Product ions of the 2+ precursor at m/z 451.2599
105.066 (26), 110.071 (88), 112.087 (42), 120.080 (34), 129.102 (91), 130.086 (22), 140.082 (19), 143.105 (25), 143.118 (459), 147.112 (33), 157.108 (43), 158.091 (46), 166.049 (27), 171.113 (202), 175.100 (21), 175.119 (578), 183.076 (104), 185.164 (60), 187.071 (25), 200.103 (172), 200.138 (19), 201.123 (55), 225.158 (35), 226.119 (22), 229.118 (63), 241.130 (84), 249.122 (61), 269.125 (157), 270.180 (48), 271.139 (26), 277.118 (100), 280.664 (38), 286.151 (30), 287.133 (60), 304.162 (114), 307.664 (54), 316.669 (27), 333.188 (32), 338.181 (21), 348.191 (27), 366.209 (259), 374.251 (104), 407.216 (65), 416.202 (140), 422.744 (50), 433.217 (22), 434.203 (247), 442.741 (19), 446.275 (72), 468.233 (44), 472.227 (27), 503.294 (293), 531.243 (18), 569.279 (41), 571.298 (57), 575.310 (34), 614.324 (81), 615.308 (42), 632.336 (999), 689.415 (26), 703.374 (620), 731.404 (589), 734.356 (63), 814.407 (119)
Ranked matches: {"GLVEEAKR": "99%"}
Elemental formula: C38H68N12O13
Calculated mass: 900.5029 Da
Mass error: +2.6 ppm
Source protein: Delta-aminolevulinic acid dehydratase (Amuc_1730, B2UMJ2)
Protein positions: 59-66
Neutral mass: 900.505 Da
Residues whose order the peaks leave open: A6-K7
Fragment ions: {"632.336": "y5", "731.404": "y6", "175.119": "y1", "143.118": "a2", "503.294": "y4", "366.209": "y6 2+", "171.113": "b2", "374.251": "y3", "614.324": "y5-H2O", "229.118": "internal VE", "201.123": "internal VE-CO", "307.664": "y5-H2O 2+", "422.744": "y7 2+", "270.180": "b3", "158.091": "y1-NH3", "157.108": "y1-H2O", "615.308": "y5-NH3", "112.087": "immonium R-NH3", "316.669": "y5 2+", "200.138": "internal AK", "442.741": "precursor-NH3 2+"}
Likely co-fragmented peptide: AQAGELSAR (2+), giving b2 200.103, b3 271.139, y3 333.188, y4 446.275, y5 575.310, y7 703.374

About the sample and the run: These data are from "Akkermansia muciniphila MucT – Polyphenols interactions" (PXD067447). Sample source (organism): Akkermansia muciniphila ATCC BAA-835. Conditions of this sample: strain: MucT (ATCC BAA-835); material: cells; medium: basal medium; treatment: vehicle control; time: 12 h. The digesting enzyme was trypsin. Which instrument and fragmentation? Orbitrap Exploris 480 and HCD.